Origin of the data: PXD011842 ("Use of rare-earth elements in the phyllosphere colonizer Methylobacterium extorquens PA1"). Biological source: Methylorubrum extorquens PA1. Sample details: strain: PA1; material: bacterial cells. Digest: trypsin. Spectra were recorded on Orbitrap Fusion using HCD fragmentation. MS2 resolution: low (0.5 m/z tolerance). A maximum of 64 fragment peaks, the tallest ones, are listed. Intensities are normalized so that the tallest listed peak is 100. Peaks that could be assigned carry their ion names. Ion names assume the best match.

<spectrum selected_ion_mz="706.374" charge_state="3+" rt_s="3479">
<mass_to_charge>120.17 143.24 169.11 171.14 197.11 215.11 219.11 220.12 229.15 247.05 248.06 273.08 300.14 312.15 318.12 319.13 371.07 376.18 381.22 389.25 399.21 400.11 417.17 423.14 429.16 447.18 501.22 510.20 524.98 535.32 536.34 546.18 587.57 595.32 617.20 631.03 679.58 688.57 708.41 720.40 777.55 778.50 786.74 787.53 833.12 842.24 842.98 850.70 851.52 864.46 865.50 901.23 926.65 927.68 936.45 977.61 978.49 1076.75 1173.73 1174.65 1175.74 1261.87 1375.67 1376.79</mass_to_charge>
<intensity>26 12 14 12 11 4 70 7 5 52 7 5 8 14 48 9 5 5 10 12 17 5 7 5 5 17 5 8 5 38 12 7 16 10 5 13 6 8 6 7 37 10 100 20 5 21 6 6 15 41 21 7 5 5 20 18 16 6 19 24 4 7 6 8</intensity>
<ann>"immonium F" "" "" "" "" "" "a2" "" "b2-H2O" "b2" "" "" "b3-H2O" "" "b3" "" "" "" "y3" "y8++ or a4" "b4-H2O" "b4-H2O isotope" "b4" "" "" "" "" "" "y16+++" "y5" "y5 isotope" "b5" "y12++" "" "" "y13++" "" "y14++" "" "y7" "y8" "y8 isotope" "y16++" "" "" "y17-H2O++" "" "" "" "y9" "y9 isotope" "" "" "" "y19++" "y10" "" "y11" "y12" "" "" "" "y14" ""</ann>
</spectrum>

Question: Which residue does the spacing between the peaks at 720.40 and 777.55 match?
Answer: They sit 57.15 apart, and that matches glycine (G) (residue mass 57.02).

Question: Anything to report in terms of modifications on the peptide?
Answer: None.

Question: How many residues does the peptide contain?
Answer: Residue count: 21.

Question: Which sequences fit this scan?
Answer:
* VFAVEPVDSPVISGGQPGPHK [almost certain, 99%]